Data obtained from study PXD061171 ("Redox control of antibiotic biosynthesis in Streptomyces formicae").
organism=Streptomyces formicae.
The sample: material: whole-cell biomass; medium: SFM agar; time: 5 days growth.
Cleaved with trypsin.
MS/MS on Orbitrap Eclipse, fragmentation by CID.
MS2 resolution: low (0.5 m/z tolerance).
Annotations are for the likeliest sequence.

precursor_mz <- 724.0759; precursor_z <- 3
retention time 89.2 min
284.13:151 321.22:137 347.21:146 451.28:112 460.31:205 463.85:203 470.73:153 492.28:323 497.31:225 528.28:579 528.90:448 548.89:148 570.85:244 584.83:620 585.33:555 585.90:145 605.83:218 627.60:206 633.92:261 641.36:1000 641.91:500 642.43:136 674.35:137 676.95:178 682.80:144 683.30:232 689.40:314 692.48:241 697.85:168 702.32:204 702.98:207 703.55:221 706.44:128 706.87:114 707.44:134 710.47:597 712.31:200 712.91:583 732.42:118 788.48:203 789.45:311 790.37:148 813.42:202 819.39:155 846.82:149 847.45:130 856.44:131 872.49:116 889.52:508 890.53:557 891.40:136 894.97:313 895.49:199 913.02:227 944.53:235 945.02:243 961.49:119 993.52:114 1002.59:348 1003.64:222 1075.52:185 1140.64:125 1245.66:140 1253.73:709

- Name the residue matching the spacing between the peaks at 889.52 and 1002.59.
  Observed 113.07, residue mass 113.08, matched to leucine or isoleucine (L/I).

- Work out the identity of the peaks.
  347.21 y3, 460.31 y4, 674.35 y6, 788.48 y7, 889.52 y8, 1002.59 y9, 321.22 b4^2+, 470.73 b7^2+, 528.28 b8^2+, 584.83 b9^2+, 856.44 b14^2+, 872.49 y8-NH3, 641.36 b4 or b10^2+, 1003.64 y9 13C

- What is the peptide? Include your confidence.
  (tmtpro)-AAHGLADDLLTNTLLTAR
Chance of being right: 99%
Other contenders: nothing close

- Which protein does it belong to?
  Coenzyme A biosynthesis bifunctional protein CoaBC (coaBC, A0A291Q443), residues 95 to 112.